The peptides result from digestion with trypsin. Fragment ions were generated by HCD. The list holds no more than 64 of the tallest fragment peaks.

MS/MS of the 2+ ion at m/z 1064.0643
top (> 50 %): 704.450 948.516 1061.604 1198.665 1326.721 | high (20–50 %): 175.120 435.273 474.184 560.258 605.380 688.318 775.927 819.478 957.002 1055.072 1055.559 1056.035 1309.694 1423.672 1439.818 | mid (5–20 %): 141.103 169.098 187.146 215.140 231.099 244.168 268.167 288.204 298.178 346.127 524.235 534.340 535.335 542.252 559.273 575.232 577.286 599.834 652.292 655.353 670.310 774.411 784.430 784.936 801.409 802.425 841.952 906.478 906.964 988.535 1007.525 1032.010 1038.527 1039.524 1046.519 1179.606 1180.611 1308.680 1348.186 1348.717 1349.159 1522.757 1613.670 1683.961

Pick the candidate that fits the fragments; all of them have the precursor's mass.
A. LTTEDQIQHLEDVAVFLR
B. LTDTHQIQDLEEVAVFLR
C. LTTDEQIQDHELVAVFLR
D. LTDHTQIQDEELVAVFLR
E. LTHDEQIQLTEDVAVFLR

It is A, LTTEDQIQHLEDVAVFLR.

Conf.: very high, 99%
Marked peaks:
- 175.120: y1
- 187.146: a2
- 215.140: b2
- 231.099: internal TE
- 288.204: y2
- 298.178: b3-H2O
- 346.127: internal TED
- 435.273: y3
- 474.184: internal TEDQ
- 534.340: y4
- 542.252: b5-H2O
- 560.258: b5
- 599.834: y10²⁺
- 605.380: y5
- 655.353: y11-NH3²⁺
- 670.310: b6-H2O
- 688.318: b6
- 704.450: y6
- 775.927: y13-NH3²⁺
- 784.430: y13²⁺
- 784.936: y13²⁺ isotope
- 801.409: b7
- 819.478: y7
- 841.952: y14²⁺
- 906.478: y15²⁺
- 948.516: y8
- 957.002: y16²⁺
- 1007.525: y17²⁺
- 1055.072: p-H2O²⁺
- 1055.559: p-NH3²⁺
- 1061.604: y9
- 1179.606: b10
- 1180.611: b10 isotope
- 1198.665: y10
- 1309.694: y11-NH3
- 1326.721: y11
- 1423.672: b12
- 1439.818: y12
- 1522.757: b13